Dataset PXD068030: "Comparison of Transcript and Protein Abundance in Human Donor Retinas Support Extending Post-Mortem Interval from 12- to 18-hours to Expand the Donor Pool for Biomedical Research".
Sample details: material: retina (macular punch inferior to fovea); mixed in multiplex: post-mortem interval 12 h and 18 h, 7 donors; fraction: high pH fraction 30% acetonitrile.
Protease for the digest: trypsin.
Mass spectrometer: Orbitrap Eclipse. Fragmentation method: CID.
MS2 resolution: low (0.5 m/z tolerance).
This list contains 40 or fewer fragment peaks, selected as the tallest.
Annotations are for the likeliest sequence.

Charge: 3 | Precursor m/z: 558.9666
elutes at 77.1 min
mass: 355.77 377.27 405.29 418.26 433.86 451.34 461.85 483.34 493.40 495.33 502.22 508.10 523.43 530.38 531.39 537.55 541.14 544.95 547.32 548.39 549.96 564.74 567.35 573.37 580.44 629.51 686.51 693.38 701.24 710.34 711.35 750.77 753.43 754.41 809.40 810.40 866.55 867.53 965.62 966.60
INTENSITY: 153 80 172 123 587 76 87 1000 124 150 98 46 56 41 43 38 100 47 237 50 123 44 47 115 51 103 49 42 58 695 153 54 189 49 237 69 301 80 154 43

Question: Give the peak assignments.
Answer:
355.77 y5++
405.29 y6++
418.26 y3
433.86 b4++
461.85 y7++
483.34 b5++
547.32 y4
548.39 y4 isotope
567.35 b2
629.51 b7++
710.34 y5
711.35 y5 isotope
753.43 b3
754.41 b3 isotope
809.40 y6
810.40 y6 isotope
866.55 b4
867.53 b4 isotope
965.62 b5
966.60 b5 isotope

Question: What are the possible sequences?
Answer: (+304.21)-YVWLVYEQDR [confident]

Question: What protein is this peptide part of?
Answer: Phosphatidylethanolamine-binding protein 1 (PEBP1, P30086), residues 120 to 129.

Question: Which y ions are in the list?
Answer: y3, y4, y5, y6 and y7.

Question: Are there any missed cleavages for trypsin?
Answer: No missed sites.